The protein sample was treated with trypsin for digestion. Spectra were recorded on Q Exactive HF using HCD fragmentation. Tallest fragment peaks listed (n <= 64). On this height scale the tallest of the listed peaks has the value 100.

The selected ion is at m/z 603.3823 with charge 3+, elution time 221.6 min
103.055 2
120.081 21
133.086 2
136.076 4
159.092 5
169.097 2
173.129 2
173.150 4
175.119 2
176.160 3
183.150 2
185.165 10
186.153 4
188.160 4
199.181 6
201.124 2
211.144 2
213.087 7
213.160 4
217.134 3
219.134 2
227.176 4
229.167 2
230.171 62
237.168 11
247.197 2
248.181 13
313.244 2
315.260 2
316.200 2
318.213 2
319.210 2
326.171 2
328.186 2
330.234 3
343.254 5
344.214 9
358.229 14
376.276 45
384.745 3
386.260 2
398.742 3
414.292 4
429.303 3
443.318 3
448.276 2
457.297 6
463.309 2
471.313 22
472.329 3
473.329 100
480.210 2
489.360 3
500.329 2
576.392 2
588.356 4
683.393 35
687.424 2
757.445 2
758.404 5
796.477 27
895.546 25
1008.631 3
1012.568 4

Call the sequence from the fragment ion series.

Charge 3+ and m/z 603.3823 put the neutral mass of the precursor at 1807.125 Da.

In the y series, reading runs from the C-terminus and begins at water plus a proton (19.018):
y1 376.276: +357.258 = K(+229.16)
y2 473.329: +97.053 = P
y3 588.356: +115.027 = D
y4 687.424: +99.068 = V
MH+ exceeds the last y ion by 1120.71, corresponding to an unread stretch

The b series goes from the N-terminus, and its starting value is a proton (1.007):
b1 358.229: +357.222 = Q with the terminal +229.16
b2 471.313: +113.084 = L/I
b4 683.393: +212.080 = a mass that would fit D + P
b5 796.477: +113.084 = L/I
b6 895.546: +99.069 = V
b7 1008.631: +113.085 = L/I

b 1008.631 plus y 687.424 differs from the neutral mass plus two protons by 113.08 = L/I

Result: [TMT6plex]-QL<212.080>LVLLVDPK[TMT6plex], incomplete where a mass is shown. L is written for L/I.

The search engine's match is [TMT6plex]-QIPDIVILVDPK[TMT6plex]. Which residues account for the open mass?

Gap 212.080 -> PD (212.080)
Calculated mass 1807.122 Da; observed 1807.125 Da.

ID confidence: 99%
Peak labels: 473.33 (y2+), 230.17 (cleaved tag), 376.28 (y1+), 683.39 (b4+), 796.48 (b5+), 895.55 (b6+), 471.31 (b2+), 358.23 (b1+), 237.17 (y2++), 185.17 (internal IV-CO), 344.21 (y4++), 213.09 (internal PD), 199.18 (internal IL-CO), 457.30 (y6++), 588.36 (y3+), 213.16 (internal IV), 227.18 (internal IL), 443.32 (a2+), 330.23 (a1+), 1008.63 (b7+), 183.15 (internal IP-CO), 687.42 (y4+), 211.14 (internal IP), 326.17 (internal IPD), 328.19 (internal DIV)